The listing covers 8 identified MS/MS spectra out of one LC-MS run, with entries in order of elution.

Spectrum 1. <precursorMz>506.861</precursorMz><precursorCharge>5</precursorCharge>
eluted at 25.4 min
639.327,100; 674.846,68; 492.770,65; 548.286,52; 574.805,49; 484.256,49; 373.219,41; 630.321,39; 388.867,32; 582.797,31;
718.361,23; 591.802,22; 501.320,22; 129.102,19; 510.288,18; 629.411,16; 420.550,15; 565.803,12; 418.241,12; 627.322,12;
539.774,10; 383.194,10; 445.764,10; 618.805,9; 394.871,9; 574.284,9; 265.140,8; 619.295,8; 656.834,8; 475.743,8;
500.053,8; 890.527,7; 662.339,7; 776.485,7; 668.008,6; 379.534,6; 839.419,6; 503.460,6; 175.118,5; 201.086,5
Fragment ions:
- 175.118: y1 +R
- 373.219: y3 +PT
- 629.411: y5 +KK
- 776.485: y6 +F
- 890.527: y7 +N
- 445.764: y7^2+
- 510.288: y8^2+ +E
- 574.805: y9^2+ +E
- 639.327: y10^2+ +E
- 674.846: y11^2+ +A
- 718.361: y12^2+ +S
- 668.008: y17^3+
- 265.140: b5^2+
- 484.256: b9^2+
- 548.286: b10^2+ +Q
- 591.802: b11^2+ +S
- 394.871: b11^3+
- 627.322: b12^2+ +A
- 565.803: y9-H2O^2+
- 630.321: y10-H2O^2+
- 475.743: b9-NH3^2+
- 539.774: b10-NH3^2+
- 582.797: b11-H2O^2+
- 618.805: b12-NH3^2+
- 503.460: p-NH3^5+
- 201.086: int. AE
- 501.320: int. FKKP
Call: KQGSQPRGQQSAEEENFKKPTR (99%)
Bonds covered: 12 of 21
Protein's organism: Homo sapiens
Order not shown by the fragments: K1-Q5, P6-Q9, P20-T21

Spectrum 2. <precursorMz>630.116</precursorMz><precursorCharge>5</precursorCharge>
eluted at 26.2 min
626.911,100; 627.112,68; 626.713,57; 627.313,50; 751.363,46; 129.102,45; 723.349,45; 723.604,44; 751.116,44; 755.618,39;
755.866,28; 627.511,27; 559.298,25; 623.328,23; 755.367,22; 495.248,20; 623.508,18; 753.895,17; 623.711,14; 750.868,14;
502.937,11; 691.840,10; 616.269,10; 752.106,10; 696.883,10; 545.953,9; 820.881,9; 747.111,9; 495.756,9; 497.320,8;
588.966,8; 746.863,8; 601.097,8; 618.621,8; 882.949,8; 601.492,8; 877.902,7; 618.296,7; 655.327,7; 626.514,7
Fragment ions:
- 495.248: y8^2+
- 559.298: y9^2+ +K
- 696.883: y11^2+ +FK
- 753.895: y12^2+ +N
- 502.937: y12^3+
- 545.953: y13^3+ +E
- 882.949: y14^2+ +E
- 588.966: y14^3+
- 627.313: b12^2+
- 691.840: b13^2+ +E
- 820.881: b15^2+ +EE
- 877.902: b16^2+ +N
- 626.514: p-H2O^5+
- 626.713: p-NH3^5+
- 626.911: p-NH3^5+ isotope
- 627.112: p-NH3^5+ 2nd isotope
Call: KQGSQPRGQQSAEEENFKKPTRSNMQR (90%)
Bonds covered: 7 of 26
Protein's organism: Homo sapiens
Order not shown by the fragments: K1-A12, F17-K18, P20-R27

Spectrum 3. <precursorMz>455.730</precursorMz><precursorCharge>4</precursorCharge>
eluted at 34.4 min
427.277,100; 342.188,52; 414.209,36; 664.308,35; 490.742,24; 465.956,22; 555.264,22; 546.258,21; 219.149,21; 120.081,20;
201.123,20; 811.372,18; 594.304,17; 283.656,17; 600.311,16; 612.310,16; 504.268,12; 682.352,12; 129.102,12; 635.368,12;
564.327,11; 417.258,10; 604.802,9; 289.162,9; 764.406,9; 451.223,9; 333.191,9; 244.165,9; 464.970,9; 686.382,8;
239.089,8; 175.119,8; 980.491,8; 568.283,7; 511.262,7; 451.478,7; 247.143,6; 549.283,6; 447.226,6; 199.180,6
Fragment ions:
- 175.119: y1 +R
- 289.162: y2 +N
- 417.258: y3 +K
- 564.327: y4 +F
- 635.368: y5 +A
- 764.406: y6 +E
- 447.226: y7^2+ +E
- 980.491: y8 +S
- 490.742: y8^2+
- 555.264: y9^2+ +E
- 604.802: y10^2+ +V
- 414.209: b4
- 511.262: b5 +P
- 612.310: b6 +T
- 546.258: y9-H2O^2+
- 594.304: b6-H2O
- 451.223: p-H2O^4+
- 451.478: p-NH3^4+
- 120.081: F immonium
Call: ARADPTVESEEAFKNR (99%)
Bonds covered: 12 of 15
Protein's organism: Homo sapiens
Order not shown by the fragments: A1-D4

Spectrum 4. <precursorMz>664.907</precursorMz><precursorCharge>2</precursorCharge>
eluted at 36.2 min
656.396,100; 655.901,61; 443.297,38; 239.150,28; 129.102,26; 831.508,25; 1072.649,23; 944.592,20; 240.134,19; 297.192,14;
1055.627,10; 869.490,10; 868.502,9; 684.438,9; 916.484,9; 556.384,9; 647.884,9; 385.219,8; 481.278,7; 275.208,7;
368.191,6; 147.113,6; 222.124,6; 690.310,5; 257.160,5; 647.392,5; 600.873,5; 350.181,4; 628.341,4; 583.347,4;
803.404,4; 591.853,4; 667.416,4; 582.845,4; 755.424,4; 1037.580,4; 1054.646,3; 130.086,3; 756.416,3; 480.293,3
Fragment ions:
- 147.113: y1 +K
- 275.208: y2 +K
- 443.297: y4 +PA
- 556.384: y5 +L
- 684.438: y6 +Q
- 831.508: y7 +F
- 944.592: y8 +L
- 1072.649: y9 +Q
- 600.873: y10^2+ +K
- 257.160: b2 +QK
- 385.219: b3 +Q
- 591.853: b10^2+
- 129.102: y1-H2O
- 130.086: y1-NH3
- 667.416: y6-NH3
- 1055.627: y9-NH3
- 239.150: b2-H2O
- 240.134: b2-NH3
- 368.191: b3-NH3
- 480.293: b4-H2O
- 481.278: b4-NH3
- 628.341: b5-NH3
- 755.424: b6-H2O
- 868.502: b7-H2O
- 869.490: b7-NH3
- 1037.580: b9-NH3
- 582.845: b10-H2O^2+
- 655.901: p-H2O^2+
- 656.396: p-NH3^2+
- 297.192: int. PAK
- 583.347: b10-H2O^2+ isotope
Call: QKQLFQLPAKK (99%)
Bonds covered: 9 of 10
Protein's organism: Homo sapiens
Order not shown by the fragments: P8-A9

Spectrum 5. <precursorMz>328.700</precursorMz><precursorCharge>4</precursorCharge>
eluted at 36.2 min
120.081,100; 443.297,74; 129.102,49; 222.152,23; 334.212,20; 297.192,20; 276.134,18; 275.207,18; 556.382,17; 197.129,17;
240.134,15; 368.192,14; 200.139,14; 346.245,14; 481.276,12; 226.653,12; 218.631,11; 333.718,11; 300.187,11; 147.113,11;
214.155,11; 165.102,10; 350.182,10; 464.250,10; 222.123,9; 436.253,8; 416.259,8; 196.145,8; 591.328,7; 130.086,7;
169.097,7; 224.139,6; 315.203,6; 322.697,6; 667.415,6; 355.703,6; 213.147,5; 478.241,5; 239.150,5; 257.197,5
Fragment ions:
- 147.113: y1 +K
- 275.207: y2 +K
- 346.245: y3 +A
- 443.297: y4 +P
- 222.152: y4^2+
- 556.382: y5 +L
- 416.259: y7^2+ +FQ
- 240.134: b2 +(-17.03)-QK
- 368.192: b3 +Q
- 481.276: b4 +L
- 129.102: y1-H2O
- 130.086: y1-NH3
- 257.197: y2-H2O
- 667.415: y6-NH3
- 334.212: y6-NH3^2+
- 222.123: b2-H2O
- 350.182: b3-H2O
- 464.250: b4-NH3
- 169.097: int. PA
- 200.139: int. AK
- 276.134: int. FQ
- 297.192: int. PAK
- 120.081: F immonium
Call: (-17.03)-QKQLFQLPAKK (99%)
Bonds covered: 8 of 10
Protein's organism: Homo sapiens
Order not shown by the fragments: Q1-K2, F5-Q6

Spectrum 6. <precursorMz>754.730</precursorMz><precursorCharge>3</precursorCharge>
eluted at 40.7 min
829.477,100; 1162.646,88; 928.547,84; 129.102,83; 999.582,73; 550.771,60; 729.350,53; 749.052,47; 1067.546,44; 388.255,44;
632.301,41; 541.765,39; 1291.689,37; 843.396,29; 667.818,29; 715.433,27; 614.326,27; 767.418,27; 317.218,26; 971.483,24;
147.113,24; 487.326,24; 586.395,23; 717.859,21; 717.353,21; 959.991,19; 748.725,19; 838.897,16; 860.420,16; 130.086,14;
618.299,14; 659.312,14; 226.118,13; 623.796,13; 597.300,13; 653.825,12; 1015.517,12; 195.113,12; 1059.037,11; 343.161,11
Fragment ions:
- 147.113: y1 +K
- 317.218: y3 +GI
- 388.255: y4 +A
- 487.326: y5 +V
- 586.395: y6 +V
- 715.433: y7 +E
- 829.477: y8 +N
- 928.547: y9 +V
- 999.582: y10 +A
- 1162.646: y11 +Y
- 1291.689: y12 +E
- 767.418: y14^2+ +NK
- 959.991: y18^2+
- 1067.546: y20^2+ +SQ
- 614.326: b6
- 729.350: b7 +D
- 843.396: b8 +N
- 971.483: b9 +K
- 550.771: b10^2+ +E
- 632.301: b11^2+ +Y
- 667.818: b12^2+ +A
- 717.353: b13^2+ +V
- 838.897: b15^2+ +NE
- 129.102: y1-H2O
- 130.086: y1-NH3
- 1015.517: y19-NH3^2+
- 1059.037: y20-NH3^2+
- 597.300: b6-NH3
- 541.765: b10-H2O^2+
- 659.312: b12-NH3^2+
- 748.725: p-H2O^3+
- 749.052: p-NH3^3+
- 343.161: int. VNE
- 717.859: b13^2+ isotope
Call: KSQGNVDNKEYAVNEVVAGIK (99%)
Bonds covered: 16 of 20
Protein's organism: Homo sapiens
Order not shown by the fragments: S2-Q3, G4-V6, G19-I20

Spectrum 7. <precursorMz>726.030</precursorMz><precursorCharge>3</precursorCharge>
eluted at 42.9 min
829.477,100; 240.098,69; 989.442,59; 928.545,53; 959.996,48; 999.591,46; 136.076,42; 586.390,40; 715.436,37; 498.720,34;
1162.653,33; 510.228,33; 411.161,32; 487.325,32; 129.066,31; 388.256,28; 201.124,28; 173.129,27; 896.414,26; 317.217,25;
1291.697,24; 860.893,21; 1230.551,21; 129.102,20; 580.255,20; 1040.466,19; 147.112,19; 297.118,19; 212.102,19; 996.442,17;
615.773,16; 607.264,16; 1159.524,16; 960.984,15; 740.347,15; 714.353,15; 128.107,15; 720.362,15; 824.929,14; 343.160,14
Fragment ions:
- 147.112: y1 +K
- 317.217: y3 +GI
- 388.256: y4 +A
- 487.325: y5 +V
- 586.390: y6 +V
- 715.436: y7 +E
- 829.477: y8 +N
- 928.545: y9 +V
- 999.591: y10 +A
- 1162.653: y11 +Y
- 1291.697: y12 +E
- 824.929: y15^2+ +DNK
- 959.996: y18^2+ +GNV
- 129.102: y1-H2O
- 240.098: b2-H2O
- 297.118: b3-H2O
- 411.161: b4-H2O
- 510.228: b5-H2O
- 996.442: b9-H2O
- 498.720: b9-H2O^2+
- 580.255: b10-H2O^2+
- 1230.551: b11-H2O
- 615.773: b11-H2O^2+
- 720.362: p-NH3^3+
- 129.066: int. AG
- 343.160: int. VNE
- 136.076: Y immonium
Call: (+42.01)-SQGNVDNKEYAVNEVVAGIK (90%)
Bonds covered: 13 of 19
Protein's organism: Homo sapiens
Order not shown by the fragments: S1-Q2, G3-V5, D6-K8, G18-I19

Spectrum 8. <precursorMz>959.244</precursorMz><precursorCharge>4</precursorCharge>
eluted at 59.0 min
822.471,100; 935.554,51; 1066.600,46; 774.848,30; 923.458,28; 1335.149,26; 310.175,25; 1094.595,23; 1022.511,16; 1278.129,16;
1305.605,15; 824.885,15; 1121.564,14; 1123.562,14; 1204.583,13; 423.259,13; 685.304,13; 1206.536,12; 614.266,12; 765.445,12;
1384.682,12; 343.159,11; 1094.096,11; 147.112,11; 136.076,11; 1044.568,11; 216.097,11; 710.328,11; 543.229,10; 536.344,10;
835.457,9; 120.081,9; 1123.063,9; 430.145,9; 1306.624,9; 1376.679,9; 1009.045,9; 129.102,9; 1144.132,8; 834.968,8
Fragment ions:
- 147.112: y1 +K
- 310.175: y2 +Y
- 423.259: y3 +L
- 536.344: y4 +L
- 765.445: y6 +TQ
- 822.471: y7 +G
- 935.554: y8 +L
- 1066.600: y9 +M
- 1009.045: y17^2+
- 1044.568: y18^2+ +A
- 1094.096: y19^2+ +V
- 216.097: b2 +SQ
- 1206.536: b11
- 1305.605: b12 +V
- 710.328: b13^2+ +N
- 774.848: b14^2+ +E
- 1123.063: b21^2+
- 1204.583: b22^2+ +Y
- 1278.129: b23^2+ +F
- 1335.149: b24^2+ +N
- 1384.682: b25^2+ +V
- 923.458: b25^3+
- 129.102: y1-H2O
- 343.159: int. VNE
- 120.081: F immonium
- 136.076: Y immonium
- 1094.595: y19^2+ isotope
- 1123.562: b21^2+ isotope
Call: SQGNVDNKEYAVNEVVAGIKEYFNVMLGTQLLYK (99%)
Bonds covered: 20 of 33
Protein's organism: Homo sapiens
Order not shown by the fragments: S1-Q2, G3-A11, G18-E21, T29-Q30

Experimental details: The sample was obtained from Homo sapiens. Digested with trypsin. Fragmentation was done with HCD.